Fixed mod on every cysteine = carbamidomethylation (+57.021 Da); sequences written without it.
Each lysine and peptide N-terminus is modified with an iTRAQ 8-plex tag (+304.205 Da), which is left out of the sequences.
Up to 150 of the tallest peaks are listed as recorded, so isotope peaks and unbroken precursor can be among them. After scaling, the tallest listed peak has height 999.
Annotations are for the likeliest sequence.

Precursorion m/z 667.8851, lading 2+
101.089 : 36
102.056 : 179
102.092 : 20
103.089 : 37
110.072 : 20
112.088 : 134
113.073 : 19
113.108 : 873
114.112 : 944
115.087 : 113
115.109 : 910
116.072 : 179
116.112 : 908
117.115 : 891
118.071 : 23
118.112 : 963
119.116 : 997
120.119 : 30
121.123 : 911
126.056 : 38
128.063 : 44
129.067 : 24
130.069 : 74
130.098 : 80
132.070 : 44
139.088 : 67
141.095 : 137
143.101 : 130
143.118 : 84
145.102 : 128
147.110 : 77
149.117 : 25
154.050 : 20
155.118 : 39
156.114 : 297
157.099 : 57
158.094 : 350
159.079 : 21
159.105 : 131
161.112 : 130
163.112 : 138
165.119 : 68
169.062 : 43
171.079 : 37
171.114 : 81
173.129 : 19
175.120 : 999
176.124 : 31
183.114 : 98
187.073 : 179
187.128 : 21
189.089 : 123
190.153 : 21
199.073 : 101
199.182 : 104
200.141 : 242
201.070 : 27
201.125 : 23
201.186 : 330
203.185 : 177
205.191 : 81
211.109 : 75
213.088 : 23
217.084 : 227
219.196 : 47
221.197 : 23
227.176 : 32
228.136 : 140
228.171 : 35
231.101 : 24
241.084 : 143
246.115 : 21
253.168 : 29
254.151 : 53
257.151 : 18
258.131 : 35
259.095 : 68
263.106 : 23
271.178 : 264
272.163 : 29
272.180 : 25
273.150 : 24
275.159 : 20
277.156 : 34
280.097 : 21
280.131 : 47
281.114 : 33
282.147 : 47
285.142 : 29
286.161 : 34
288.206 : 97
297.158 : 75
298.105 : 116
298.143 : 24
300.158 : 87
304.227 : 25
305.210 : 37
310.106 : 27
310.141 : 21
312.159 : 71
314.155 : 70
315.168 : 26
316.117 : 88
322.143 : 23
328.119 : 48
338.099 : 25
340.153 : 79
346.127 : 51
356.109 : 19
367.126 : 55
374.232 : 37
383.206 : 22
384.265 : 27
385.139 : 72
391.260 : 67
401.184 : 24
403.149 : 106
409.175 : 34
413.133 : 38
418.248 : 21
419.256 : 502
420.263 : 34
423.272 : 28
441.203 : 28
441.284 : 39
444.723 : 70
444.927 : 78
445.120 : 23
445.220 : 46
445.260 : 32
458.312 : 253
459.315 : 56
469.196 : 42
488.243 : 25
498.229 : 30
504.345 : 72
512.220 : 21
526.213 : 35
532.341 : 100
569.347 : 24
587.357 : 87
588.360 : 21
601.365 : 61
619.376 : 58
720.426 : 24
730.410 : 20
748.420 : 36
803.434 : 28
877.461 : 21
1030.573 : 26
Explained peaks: y1 +R at 175.120 | y2 +L at 288.206 | y4 +GL at 458.312 | y5 +E at 587.357 | y7 +SE at 803.434 | b1 +N at 419.256 | b2 +L at 532.341 | b3 +S at 619.376 | b4 +E at 748.420 | b5 +E at 877.461 | y1-NH3 at 158.094 | y2-NH3 at 271.178 | y3-NH3 at 384.265 | y4-NH3 at 441.284 | y5-H2O at 569.347 | b3-H2O at 601.365 | b4-H2O at 730.410 | a1 at 391.260 | a2 at 504.345 | a4 at 720.426 | internal EGL-H2O at 282.147 | internal EEG-H2O at 298.105 | internal EGL at 300.158 | internal EEG at 316.117 | internal SEE-H2O at 328.119 | internal SEE at 346.127 | internal SEEG at 403.149 | imm(E) at 102.056 | imm(R-NH3) at 112.088 | tag ion at 305.210 | tag reporter at 113.108 | tag reporter at 114.112 | tag reporter at 115.109 | tag reporter at 116.112 | tag reporter at 117.115 | tag reporter at 118.112 | tag reporter at 119.116 | tag reporter at 120.119 | tag reporter at 121.123 | y1+i at 176.124 | y2-NH3+i at 272.180 | b1+i at 420.263 | y4+i at 459.315 | y5+i at 588.360
Likeliest peptide: NLSEEGLLR
P(correct): 90%
Mods: only the fixed ones; Chemical formula: C50[13C]7H99N16[15N]O19; Precursor error: +3.6 ppm; Share of listed intensity explained: 64%; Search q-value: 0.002; Protein match: General transcription factor 3C polypeptide 1 (Gtf3c1, Q63505); Residues: 664-672; Order not shown by the fragments: G6-L7

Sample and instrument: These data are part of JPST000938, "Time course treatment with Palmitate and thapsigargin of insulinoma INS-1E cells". Sampled organism(s): Rattus rattus. The proteins underwent trypsin digestion. Data were collected with HCD fragmentation on LTQ Orbitrap Velos.